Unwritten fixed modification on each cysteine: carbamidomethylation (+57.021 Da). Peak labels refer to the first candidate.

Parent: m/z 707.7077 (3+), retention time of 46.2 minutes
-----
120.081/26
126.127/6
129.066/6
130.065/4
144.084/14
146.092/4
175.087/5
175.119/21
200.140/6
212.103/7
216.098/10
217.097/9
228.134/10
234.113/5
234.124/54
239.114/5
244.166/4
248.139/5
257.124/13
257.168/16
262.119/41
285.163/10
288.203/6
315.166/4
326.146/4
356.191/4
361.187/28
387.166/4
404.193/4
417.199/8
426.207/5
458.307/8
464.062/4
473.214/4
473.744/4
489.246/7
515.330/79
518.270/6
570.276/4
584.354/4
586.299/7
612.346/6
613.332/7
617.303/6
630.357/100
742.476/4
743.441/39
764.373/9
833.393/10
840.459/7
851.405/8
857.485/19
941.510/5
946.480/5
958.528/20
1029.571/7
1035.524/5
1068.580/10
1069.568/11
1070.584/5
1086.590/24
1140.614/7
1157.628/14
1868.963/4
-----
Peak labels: 175.12 [y1 +R], 288.20 [y2 +L], 458.31 [y4 +GL], 515.33 [y5 +G], 630.36 [y6 +N(+0.98)], 743.44 [y7 +L], 857.49 [y8 +N], 958.53 [y9 +T], 1029.57 [y10 +A], 1086.59 [y11 +G], 1157.63 [y12 +A], 262.12 [b2 +NF], 361.19 [b3 +V], 489.25 [b4 +Q], 617.30 [b5 +Q], 764.37 [b6 +F], 851.41 [b7 +S], 1035.52 [b9 +LA], 613.33 [y6-NH3], 840.46 [y8-NH3], 941.51 [y9-NH3], 1068.58 [y11-H2O], 1069.57 [y11-NH3], 833.39 [b7-H2O], 946.48 [b8-H2O], 234.12 [a2], 129.07 [int(AG)], 200.14 [int(VQ-CO)], 216.10 [int(TN)], 228.13 [int(VQ)], 257.12 [int(QQ)], 356.19 [int(VQQ)], 404.19 [int(QQF)], 120.08 [immonium F]
Candidates, best first:
#1 NFVQQFSLAGATNLN(+0.98)GGLLR (near certain, 99%)
Molecular formula: C94H149N27O29 | Calculated mass: 2120.1015 Da | Share of listed intensity explained: 78% | Cleavages seen: 17 of 19 | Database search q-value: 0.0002

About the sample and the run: The peptides come from proteins digested with trypsin. Measurements were performed with Q Exactive as the instrument.